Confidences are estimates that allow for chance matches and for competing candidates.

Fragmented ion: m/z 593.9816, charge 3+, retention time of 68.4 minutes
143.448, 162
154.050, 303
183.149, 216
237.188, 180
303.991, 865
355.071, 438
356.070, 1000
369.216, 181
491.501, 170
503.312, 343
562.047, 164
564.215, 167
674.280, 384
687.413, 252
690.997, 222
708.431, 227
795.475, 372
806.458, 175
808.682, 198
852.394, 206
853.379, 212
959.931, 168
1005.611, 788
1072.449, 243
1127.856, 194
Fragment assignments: [(369.216, "internal PGIT"), (503.312, "y9^2+"), (674.280, "b7"), (687.413, "y13^2+"), (708.431, "y6"), (795.475, "y7"), (1005.611, "y9")]
Match: SM(+15.99)GDPGITPLSPTHILK
Chance of being right: 0.90
PTMs: oxidation on M2; Molecular formula: C78H130N20O25S; Monoisotopic mass: 1778.9237 Da; Precursor mass error: -0.4 ppm; Share of listed intensity explained: 33%; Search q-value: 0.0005; Precursor neutral mass: 1778.923 Da; Stretches of unproven order: S1-D4, P5-I7, P9-L10, P12-K17

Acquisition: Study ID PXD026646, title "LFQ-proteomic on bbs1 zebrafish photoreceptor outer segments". The biological material was derived from Danio rerio. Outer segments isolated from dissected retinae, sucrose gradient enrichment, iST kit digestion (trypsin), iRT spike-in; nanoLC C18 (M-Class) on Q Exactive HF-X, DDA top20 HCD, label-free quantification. Conditions of this sample: material: photoreceptor outer segments (retina); genotype: bbs1 knockout; time: adult, 5 months; extract: sucrose gradient enriched outer segments. Digestion of the proteins employed trypsin. Precursor fragmentation: HCD.